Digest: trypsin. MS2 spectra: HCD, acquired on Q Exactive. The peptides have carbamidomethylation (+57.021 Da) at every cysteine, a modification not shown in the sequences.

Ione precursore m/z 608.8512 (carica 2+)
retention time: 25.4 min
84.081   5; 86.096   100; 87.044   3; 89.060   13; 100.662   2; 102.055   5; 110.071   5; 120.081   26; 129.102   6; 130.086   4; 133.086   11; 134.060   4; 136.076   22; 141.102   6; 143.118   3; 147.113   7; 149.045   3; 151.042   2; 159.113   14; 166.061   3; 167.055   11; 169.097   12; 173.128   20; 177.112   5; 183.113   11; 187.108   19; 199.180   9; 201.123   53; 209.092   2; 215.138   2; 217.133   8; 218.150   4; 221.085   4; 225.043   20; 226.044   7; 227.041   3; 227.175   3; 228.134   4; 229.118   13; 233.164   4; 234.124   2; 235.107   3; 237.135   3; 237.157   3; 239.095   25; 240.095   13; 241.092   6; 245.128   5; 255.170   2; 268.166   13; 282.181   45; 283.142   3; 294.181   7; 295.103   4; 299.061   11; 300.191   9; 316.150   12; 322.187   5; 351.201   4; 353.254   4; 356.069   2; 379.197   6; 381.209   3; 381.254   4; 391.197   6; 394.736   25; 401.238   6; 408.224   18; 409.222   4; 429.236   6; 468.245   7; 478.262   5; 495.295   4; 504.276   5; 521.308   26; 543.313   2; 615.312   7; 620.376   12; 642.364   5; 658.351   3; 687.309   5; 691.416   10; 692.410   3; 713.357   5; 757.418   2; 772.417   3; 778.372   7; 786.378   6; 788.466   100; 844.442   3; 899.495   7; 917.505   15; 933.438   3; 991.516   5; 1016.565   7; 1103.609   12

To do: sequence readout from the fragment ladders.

Precursor (2+) at m/z 608.8512: neutral mass 1215.688 Da.

y series, read from the C-terminus, starting from water plus a proton (19.018):
y1 147.113: +128.095 = K
y2 294.181: +147.068 = F
y3 408.224: +114.043 = N
y4 521.308: +113.084 = L/I
y5 620.376: +99.068 = V
y6 691.416: +71.040 = A
y7 788.466: +97.050 = P
y8 917.505: +129.039 = E
y10 1103.609: +186.104 = a gap that fits S + V (order open)
Gap between the last y ion and the whole peptide (MH+): 113.09 = L/I

Here is the b series, read from the N-terminus and starting from a proton (1.007):
b2 201.123: +200.116 = a gap that fits L/I + S, or T + V (order open)
b3 300.191: +99.068 = V
b4 429.236: +129.045 = E

b 201.123 plus y 1103.609 differs from the neutral mass plus two protons by 87.03 = S

Calculated mass 1215.686 Da; matched peptide ISVEPAVLNFK. The masses do not tell L from I, so that choice is not read from the ladders.

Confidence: almost certain
Ion assignments: immonium K-NH3 (84.081) | immonium L/I (86.096) | immonium E (102.055) | immonium F (120.081) | y1-H2O (129.102) | y1-NH3 (130.086) | int(PA-CO) (141.102) | y1 (147.113) | int(SV-CO) (159.113) | int(PA) (169.097) | a2 (173.128) | b2-H2O (183.113) | int(SV) (187.108) | b2 (201.123) | int(LN) (228.134) | int(VE) (229.118) | int(PAV) (268.166) | b3-H2O (282.181) | y2 (294.181) | b3 (300.191) | int(SVE) (316.150) | y3-NH3 (391.197) | y7²⁺ (394.736) | a4 (401.238) | y3 (408.224) | b4 (429.236) | int(PAVLN) (495.295) | y4-NH3 (504.276) | y4 (521.308) | y5 (620.376) | int(PAVLNF) (642.364) | y6 (691.416) | y7 (788.466) | y8-H2O (899.495) | y8 (917.505) | y10 (1103.609)